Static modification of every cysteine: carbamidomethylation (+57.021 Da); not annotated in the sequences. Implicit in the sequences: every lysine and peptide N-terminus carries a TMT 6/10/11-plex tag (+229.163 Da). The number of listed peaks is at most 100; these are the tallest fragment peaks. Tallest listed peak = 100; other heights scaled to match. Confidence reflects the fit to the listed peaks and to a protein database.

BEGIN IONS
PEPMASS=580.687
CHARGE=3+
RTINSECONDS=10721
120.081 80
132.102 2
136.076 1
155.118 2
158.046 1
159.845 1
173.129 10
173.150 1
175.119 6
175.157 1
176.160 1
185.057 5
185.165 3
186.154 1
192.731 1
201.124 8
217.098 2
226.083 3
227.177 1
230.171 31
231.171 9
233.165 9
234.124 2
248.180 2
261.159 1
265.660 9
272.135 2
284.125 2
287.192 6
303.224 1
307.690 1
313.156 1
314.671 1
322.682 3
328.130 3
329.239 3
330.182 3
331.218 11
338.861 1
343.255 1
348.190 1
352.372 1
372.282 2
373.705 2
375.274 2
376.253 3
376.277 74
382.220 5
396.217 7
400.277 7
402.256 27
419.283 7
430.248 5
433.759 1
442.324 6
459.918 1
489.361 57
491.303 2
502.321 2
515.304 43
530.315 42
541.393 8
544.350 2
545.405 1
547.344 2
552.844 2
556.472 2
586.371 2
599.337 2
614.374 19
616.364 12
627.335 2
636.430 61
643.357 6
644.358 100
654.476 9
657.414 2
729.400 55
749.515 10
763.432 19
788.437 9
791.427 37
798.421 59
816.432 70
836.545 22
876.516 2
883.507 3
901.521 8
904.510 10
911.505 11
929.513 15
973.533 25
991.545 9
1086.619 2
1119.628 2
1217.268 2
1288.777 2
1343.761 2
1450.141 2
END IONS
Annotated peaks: y1 +K (376.277), y2 +L (489.361), y3 +F (636.430), y4 +I (749.515), y5 +S (836.545), b1 +T (331.218), b2 +A (402.256), b3 +Q (530.315), b4 +N (644.358), b5 +F (791.427), b6 +L (904.510), b7 +S (991.545), b4-NH3 (627.335), b7-H2O (973.533), b8-H2O (1086.619), a1 (303.224), a3 (502.321), a4 (616.364), a5 (763.432), a6 (876.516), internal LS-CO (173.129), internal LS (201.124), internal FL-CO (233.165), internal FL (261.159), internal FLS-H2O (330.182), internal FLS (348.190), F immonium (120.081), intact tag (230.171)
Best match: TAQNFLSIFLK
Assignment confidence: confident
Matched intensity: 59%
Bond coverage: 10 of 10
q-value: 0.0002
From protein: Nipped-B-like protein (NIPBL, Q6KC79)
Position in protein: 1537-1547
Species: Homo sapiens
Precursor neutral mass: 1739.039 Da
Residues the ladder does not order: none

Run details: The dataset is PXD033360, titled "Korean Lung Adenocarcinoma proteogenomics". Organism of origin: Homo sapiens. Conditions of this sample: material: lung tissue; clinical group: never-smoker lung adenocarcinoma without EGFR or ALK alteration; extract: tryptic peptides, high-pH reversed-phase fraction, global proteome; fraction: 10. Proteins were digested with trypsin. The instrument in this experiment was Q Exactive; ions were fragmented by HCD.